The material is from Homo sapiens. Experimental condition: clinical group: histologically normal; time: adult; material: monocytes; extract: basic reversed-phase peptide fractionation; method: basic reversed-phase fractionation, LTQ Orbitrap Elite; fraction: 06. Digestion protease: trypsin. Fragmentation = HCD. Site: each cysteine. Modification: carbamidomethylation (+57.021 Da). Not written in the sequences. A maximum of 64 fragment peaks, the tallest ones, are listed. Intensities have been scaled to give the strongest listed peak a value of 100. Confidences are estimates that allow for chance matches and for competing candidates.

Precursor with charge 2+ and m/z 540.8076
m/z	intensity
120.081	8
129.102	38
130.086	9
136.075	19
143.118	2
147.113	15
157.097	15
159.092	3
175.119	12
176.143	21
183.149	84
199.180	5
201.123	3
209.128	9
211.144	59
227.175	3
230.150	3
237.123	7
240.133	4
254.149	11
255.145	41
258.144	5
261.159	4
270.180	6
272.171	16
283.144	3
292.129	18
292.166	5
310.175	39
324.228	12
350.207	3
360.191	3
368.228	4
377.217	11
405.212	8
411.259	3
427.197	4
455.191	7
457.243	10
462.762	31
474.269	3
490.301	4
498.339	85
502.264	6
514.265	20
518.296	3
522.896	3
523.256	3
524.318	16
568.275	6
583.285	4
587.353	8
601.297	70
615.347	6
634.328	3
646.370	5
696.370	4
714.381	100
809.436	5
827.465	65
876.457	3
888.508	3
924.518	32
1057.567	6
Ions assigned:
y1 +K	147.113
y2 +Y	310.175
y3 +F	457.243
y4 +G	514.265
y5 +S	601.297
y6 +I	714.381
y7 +L	827.465
y8 +P	924.518
y8^2+	462.762
b1 +(carb)-L	157.097
b2 +P	254.149
y1-17	130.086
y2-18	292.166
y5-18	583.285
y6-18	696.370
a1	129.102
internal PL-28	183.149
internal LI-28	199.180
internal IS	201.123
internal PL	211.144
internal LI	227.175
internal ISG-18	240.133
internal ISG	258.144
internal SGF	292.129
internal PLI	324.228
internal ISGF	405.212
internal PLIS	411.259
internal SGFY	455.191
internal PLISGF	615.347
imm(F)	120.081
imm(Y)	136.075
Ranked matches:
1) (carb)-LPLISGFYK (confidence 0.99)
Calculated mass: 1079.6015 Da | Precursor mass error: -0.8 ppm | Explained intensity: 70% | Bond coverage: 8 of 8 | Protein's organism: Homo sapiens | Order not shown by the fragments: none